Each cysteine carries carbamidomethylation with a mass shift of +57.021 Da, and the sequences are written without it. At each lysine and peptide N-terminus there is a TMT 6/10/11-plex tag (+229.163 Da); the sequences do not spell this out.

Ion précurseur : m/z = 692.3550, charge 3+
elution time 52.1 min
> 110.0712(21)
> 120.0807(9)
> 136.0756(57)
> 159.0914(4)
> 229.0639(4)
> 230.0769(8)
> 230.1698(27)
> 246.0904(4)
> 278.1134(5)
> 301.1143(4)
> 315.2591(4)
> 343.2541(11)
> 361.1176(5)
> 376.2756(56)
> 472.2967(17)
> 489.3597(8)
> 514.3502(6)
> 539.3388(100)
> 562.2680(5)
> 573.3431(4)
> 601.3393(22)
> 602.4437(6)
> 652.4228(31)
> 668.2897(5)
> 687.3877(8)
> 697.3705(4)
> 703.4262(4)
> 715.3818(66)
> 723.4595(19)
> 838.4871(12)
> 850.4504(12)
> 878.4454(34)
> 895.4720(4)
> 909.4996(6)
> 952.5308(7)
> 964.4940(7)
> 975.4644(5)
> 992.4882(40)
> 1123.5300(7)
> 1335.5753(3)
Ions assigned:
ion	m/z
y1 +K	376.2756
y2 +Y	539.3388
y3 +L	652.4228
y4 +A	723.4595
y5 +D	838.4871
y6 +N	952.5308
b1 +L	343.2541
b2 +E	472.2967
b3 +E	601.3393
b4 +N	715.3818
b5 +Y	878.4454
b6 +N	992.4882
b7 +M	1123.5300
b4-H2O	697.3705
b6-NH3	975.4644
b9-NH3	1335.5753
a1	315.2591
a3	573.3431
a4	687.3877
a5	850.4504
a6	964.4940
int. ND	230.0769
int. NM	246.0904
int. NY	278.1134
int. NDA	301.1143
int. MND	361.1176
immonium Y	136.0756
intact tag	230.1698
Candidates, best first:
#1 LEENYNMNDALYK, 99%
Molecular formula: C86[13C]8H145N19[15N]2O29S
Error: -0.7 ppm
Explained intensity: 87%
Backbone bonds with an ion: 12 of 12
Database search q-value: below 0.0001
Stretches of unproven order: none

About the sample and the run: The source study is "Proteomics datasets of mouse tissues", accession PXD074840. Source organism: Mus musculus. Sample details: strain: C57BL/6N; sex: male and female mixed in TMT set. Proteins were subjected to digestion with trypsin. Instrument and fragmentation method: Orbitrap Exploris 240, HCD.